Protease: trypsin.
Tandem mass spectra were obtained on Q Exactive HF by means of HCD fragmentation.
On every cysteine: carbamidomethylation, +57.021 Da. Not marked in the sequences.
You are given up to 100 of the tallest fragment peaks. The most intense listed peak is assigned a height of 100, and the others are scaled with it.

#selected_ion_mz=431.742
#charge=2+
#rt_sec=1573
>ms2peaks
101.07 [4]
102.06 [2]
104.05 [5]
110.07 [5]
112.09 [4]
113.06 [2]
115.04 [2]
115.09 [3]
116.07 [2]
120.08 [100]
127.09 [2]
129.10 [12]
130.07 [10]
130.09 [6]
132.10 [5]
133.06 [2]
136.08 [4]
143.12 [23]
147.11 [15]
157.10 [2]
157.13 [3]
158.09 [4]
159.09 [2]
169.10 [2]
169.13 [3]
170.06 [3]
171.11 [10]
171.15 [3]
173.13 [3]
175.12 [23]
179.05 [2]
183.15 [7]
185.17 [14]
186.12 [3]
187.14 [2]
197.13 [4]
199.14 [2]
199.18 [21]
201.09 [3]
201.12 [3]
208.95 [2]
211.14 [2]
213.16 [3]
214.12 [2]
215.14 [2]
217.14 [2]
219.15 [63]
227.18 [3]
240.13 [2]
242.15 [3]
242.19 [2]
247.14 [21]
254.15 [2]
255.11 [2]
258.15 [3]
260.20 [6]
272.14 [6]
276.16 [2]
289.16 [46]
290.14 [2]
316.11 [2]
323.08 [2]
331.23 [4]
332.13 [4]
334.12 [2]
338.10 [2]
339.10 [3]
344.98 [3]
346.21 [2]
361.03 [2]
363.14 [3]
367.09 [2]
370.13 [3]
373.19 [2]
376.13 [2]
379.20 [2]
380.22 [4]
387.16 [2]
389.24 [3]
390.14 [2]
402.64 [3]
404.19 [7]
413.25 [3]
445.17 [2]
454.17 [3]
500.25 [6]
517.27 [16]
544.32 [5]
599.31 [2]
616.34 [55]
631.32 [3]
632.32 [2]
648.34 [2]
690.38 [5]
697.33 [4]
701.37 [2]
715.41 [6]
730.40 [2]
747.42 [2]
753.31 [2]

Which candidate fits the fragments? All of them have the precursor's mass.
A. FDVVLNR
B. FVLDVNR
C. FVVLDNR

Choice C (FVVLDNR). In terms of matched b and y ions, the counts are 3 for A, 5 for B and 8 for C.

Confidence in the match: secure
Fragment assignments:
120.08	immonium F
219.15	a2+
616.34	y5+
289.16	y2+
175.12	y1+
247.14	b2+
517.27	y4+
185.17	internal VL-CO
404.19	y3+
272.14	y2-NH3+
715.41	y6+
500.25	y4-NH3+
112.09	immonium R-NH3
158.09	y1-NH3+
213.16	internal VL
171.15	internal VV-CO
346.21	b3+
599.31	y5-NH3+
387.16	y3-NH3+
199.14	internal VV